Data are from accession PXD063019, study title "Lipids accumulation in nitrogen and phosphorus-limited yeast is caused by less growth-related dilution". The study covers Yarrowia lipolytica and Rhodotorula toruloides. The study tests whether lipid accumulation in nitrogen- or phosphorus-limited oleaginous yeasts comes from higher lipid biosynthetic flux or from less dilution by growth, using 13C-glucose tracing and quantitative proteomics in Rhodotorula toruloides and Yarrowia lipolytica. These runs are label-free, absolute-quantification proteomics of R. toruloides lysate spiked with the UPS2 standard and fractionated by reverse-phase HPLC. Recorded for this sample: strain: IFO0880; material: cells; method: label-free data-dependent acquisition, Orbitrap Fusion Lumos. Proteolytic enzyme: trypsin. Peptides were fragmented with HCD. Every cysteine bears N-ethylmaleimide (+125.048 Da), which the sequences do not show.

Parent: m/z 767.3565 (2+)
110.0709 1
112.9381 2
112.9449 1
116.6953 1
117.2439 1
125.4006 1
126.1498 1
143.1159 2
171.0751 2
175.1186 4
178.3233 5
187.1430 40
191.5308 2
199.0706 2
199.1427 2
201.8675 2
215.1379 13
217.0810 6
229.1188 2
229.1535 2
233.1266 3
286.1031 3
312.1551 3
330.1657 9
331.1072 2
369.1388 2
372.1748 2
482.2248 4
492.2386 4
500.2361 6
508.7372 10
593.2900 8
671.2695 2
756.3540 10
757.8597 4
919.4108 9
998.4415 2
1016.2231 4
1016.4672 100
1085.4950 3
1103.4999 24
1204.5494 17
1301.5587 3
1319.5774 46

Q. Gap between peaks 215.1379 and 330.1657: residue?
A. Delta = 115.0278; match: aspartate (D) (residue mass 115.0269).

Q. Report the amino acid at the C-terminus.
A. Residue: arginine (R).

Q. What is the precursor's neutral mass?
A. That works out to 1532.698 Da: (m/z − 1.00728) × 2.

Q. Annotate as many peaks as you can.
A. {"y1 +R": 175.1186, "y4 +TSE": 492.2386, "y5 +T": 593.2900, "y6 +Y": 756.3540, "y7 +Y": 919.4108, "y8 +P": 1016.4672, "y8^2": 508.7372, "y9 +S": 1103.4999, "y10 +T": 1204.5494, "y11 +D": 1319.5774, "b2 +TL": 215.1379, "b3 +D": 330.1657, "y8-18": 998.4415, "y9-18": 1085.4950, "y11-18": 1301.5587, "b3-18": 312.1551, "b5-18": 500.2361, "a2": 187.1430, "int DT-18": 199.0706, "int DT": 217.0810, "int LD": 229.1188}

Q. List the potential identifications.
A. {"TLDTSPYYTTSER": "high"}